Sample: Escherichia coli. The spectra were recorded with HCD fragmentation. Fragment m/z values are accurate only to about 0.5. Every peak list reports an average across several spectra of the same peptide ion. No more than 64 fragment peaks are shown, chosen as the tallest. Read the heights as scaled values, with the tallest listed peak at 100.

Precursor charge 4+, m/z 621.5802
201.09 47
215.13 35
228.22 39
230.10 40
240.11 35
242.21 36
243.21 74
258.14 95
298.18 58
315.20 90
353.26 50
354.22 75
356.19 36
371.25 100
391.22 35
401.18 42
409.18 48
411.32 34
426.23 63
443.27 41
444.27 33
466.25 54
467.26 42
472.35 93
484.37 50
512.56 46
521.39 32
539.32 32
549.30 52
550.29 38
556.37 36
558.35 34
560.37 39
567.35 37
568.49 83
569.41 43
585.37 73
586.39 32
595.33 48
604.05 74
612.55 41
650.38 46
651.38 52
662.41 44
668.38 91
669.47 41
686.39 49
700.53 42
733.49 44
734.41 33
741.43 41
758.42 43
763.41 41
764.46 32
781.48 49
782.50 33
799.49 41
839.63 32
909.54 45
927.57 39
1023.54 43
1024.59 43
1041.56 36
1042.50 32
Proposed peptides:
1. AEGEILLDGDNILTNSQDIALLR, good, 90%
Chemical formula: C106H179N29O39
Share of listed intensity explained: 15%
Bonds covered: 6 of 22
Source protein: Phosphate import ATP-binding protein PstB (pstB, P0AAH0)
Protein positions: 68-90
Order taken from the database: A1-E2, E4-Q17, L21-R23
Explained peaks:
  201.09 b2
  230.10 a3
  258.14 b3
  401.18 y3
  472.35 y4
  585.37 y5
  586.39 y5 isotope
  700.53 y6